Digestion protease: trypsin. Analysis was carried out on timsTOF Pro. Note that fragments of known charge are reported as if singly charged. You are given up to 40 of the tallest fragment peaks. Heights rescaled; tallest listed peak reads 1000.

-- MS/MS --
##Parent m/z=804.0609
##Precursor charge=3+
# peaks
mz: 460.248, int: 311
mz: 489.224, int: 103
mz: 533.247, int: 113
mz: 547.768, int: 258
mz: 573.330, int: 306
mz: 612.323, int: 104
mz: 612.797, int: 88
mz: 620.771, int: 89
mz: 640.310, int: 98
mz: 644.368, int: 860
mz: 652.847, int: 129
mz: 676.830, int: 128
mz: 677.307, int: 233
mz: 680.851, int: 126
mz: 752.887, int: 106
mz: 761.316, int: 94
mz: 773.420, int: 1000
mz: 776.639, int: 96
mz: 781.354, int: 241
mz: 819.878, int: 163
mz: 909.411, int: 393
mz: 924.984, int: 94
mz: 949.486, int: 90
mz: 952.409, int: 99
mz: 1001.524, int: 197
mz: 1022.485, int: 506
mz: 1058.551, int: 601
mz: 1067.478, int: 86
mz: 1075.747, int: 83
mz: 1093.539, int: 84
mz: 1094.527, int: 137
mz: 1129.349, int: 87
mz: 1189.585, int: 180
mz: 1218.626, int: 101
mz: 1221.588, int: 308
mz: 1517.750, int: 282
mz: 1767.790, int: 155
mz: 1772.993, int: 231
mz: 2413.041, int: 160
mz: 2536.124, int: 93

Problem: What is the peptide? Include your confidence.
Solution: DGETIHQQLAQMGDLEAIDVAR
Est. probability: 0.99

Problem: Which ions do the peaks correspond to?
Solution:
- y4, 460.25
- y5, 573.33
- y6, 644.37
- b12(2+), 676.83
- y7, 773.42
- b7, 781.35
- b8, 909.41
- y9, 1001.52
- b9, 1022.49
- y10, 1058.55
- b10, 1093.54
- y11, 1189.59
- b11, 1221.59